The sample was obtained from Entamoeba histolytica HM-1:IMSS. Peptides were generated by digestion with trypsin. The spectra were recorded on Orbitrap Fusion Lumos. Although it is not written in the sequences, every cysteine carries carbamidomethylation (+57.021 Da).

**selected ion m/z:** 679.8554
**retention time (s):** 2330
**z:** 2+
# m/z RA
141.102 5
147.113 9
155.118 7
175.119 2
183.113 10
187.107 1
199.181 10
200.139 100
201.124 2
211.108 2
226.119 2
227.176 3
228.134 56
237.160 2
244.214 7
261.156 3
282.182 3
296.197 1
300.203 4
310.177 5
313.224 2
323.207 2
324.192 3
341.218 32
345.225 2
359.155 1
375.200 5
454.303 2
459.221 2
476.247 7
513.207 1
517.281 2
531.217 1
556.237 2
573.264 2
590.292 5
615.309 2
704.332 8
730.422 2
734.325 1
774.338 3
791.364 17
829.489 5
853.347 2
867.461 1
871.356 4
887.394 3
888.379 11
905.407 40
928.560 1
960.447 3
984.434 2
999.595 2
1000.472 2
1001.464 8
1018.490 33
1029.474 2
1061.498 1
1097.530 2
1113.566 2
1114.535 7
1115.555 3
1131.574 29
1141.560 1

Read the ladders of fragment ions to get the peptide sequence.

Converting the precursor at m/z 679.8554 (2+) to neutral mass gives 1357.696 Da.

From a start of water plus a proton (19.018), the y ions read from the C-terminal end:
y1 147.113: +128.095 = K
y2 261.156: +114.043 = N
y3 375.200: +114.044 = N
y4 476.247: +101.047 = T
y5 590.292: +114.045 = N
y6 704.332: +114.040 = N
y7 791.364: +87.032 = S
y8 905.407: +114.043 = N
y9 1018.490: +113.083 = L/I
y10 1131.574: +113.084 = L/I
Gap between the last y ion and the whole peptide (MH+): 227.13 = possibly A + R, or L/I + N, or Q + V (order not shown)

In the b series, reading runs from the N-terminus and begins at a proton (1.007):
b2 228.134: +227.127 = possibly A + R, or L/I + N, or Q + V (order not shown)
b3 341.218: +113.084 = L/I
b4 454.303: +113.085 = L/I

From these steps alone: [227.127]LLNSNNTNNK. L is written for L/I.

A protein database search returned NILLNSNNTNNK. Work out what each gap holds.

- NI: calculated 227.127, observed 227.127
The whole peptide comes to 1357.695 Da, against 1357.696 measured.

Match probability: 99%
Fragment matches: {"147.113": "y1", "199.181": "int. IL-CO", "200.139": "a2", "211.108": "b2-NH3", "227.176": "int. IL", "228.134": "b2", "261.156": "y2", "313.224": "a3", "323.207": "b3-H2O", "324.192": "b3-NH3", "341.218": "b3", "375.200": "y3", "454.303": "b4", "459.221": "y4-NH3", "476.247": "y4", "573.264": "y5-NH3", "590.292": "y5", "704.332": "y6", "774.338": "y7-NH3", "791.364": "y7", "887.394": "y8-H2O", "888.379": "y8-NH3", "905.407": "y8", "1000.472": "y9-H2O", "1001.464": "y9-NH3", "1018.490": "y9", "1113.566": "y10-H2O", "1131.574": "y10"}